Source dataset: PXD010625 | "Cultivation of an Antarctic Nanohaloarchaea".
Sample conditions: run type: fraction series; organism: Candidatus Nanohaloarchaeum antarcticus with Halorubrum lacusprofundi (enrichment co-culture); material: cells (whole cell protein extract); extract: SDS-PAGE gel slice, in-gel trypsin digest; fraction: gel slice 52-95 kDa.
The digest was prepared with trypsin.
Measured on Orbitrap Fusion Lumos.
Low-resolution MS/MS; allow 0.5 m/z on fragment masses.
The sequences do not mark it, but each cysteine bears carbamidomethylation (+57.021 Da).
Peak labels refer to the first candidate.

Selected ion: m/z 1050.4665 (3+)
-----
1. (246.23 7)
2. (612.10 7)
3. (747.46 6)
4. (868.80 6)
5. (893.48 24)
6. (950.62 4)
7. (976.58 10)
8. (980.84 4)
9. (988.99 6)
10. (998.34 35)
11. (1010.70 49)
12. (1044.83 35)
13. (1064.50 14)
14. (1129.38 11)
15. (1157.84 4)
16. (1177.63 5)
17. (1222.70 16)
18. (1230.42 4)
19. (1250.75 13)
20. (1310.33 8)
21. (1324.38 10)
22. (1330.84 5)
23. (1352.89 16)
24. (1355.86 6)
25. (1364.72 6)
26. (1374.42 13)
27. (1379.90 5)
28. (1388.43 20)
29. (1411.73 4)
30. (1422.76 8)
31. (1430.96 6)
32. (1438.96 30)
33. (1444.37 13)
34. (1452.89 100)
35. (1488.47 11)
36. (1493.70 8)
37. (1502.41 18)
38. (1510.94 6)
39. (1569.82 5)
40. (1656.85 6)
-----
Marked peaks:
1452.89 b26(2+)
1044.83 precursor-18(3+)
893.48 b8 or y16(2+)
1388.43 b25(2+)
1502.41 b27(2+)
1352.89 b24(2+)
1222.70 y11
1064.50 b10
1250.75 b22(2+) or b11
1129.38 y20(2+)
1324.38 b23(2+)
1422.76 y13
246.23 y2
612.10 y11(2+)
1364.72 b12
1656.85 y15
1177.63 y21-18(2+)
1569.82 y14
1230.42 y22(2+)
1157.84 b20(2+)
Peptide: YGNRAESDGNWNESFAETREEGFGAEVK
ID confidence: confident
Modifications: none | Chemical formula: C134H193N39O50 | Precursor error: +0.6 ppm | Explained intensity: 58% | Bond coverage: 14 of 27